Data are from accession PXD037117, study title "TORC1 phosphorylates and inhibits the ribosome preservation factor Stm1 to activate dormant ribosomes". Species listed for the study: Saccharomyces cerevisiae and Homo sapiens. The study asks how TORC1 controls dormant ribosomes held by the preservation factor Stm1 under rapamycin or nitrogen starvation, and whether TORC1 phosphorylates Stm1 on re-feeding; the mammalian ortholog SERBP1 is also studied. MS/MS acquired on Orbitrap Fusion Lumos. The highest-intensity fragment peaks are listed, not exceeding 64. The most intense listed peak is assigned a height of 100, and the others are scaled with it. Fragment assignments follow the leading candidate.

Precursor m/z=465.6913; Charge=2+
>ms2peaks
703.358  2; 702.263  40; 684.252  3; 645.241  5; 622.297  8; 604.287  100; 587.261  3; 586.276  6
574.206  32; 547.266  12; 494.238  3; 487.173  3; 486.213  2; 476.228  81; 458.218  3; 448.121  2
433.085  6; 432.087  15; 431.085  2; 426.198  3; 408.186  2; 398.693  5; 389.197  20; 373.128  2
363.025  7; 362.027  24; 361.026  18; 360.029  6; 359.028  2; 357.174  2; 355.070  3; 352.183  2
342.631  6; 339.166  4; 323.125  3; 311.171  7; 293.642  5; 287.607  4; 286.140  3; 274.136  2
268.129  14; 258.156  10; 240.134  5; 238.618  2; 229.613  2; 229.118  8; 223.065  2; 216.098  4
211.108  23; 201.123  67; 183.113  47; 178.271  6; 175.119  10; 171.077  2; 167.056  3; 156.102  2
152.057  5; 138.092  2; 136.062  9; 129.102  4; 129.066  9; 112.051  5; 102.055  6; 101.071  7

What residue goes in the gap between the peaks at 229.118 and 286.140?
Between the peaks lies a gap of 57.022, matching glycine (G), for which the residue mass is 57.021.

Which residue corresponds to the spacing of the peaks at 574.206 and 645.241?
gap=71.035; residue=alanine (A); residue mass=71.037

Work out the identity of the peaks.
y1 +R 175.119, y3 +MT[Phospho] 487.173, y4 +S 574.206, y4++ 287.607, y5 +A 645.241, y5++ 323.125, y6 +G 702.263, b2 +EV 229.118, b3 +G 286.140, b4 +A 357.174, y2-H3PO4 258.156, y3-H3PO4 389.197, y4-H3PO4 476.228, y4-H3PO4++ 238.618, y5-H3PO4 547.266, y5-H3PO4++ 274.136, y6-H3PO4 604.287, y6-H2O 684.252, y6-H2O++ 342.631, y7-H3PO4 703.358, y7-H3PO4++ 352.183, b2-H2O 211.108, b3-H2O 268.129, b4-H2O 339.166, b5-H2O 426.198, a1 102.055, a2 201.123, int GA-CO 101.071, int GA 129.066, int GAS 216.098

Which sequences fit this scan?
EVGASMT[Phospho]R
Confidence in the match: secure, 98%
Other contenders: none

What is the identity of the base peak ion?
m/z 604.287: y6-H3PO4, the last 6 residues (GASMTR), charge 1+ after loss of phosphoric acid.

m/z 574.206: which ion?
Ion y4 is the peak at m/z 574.206: the last 4 residues (SMTR), charge 1+.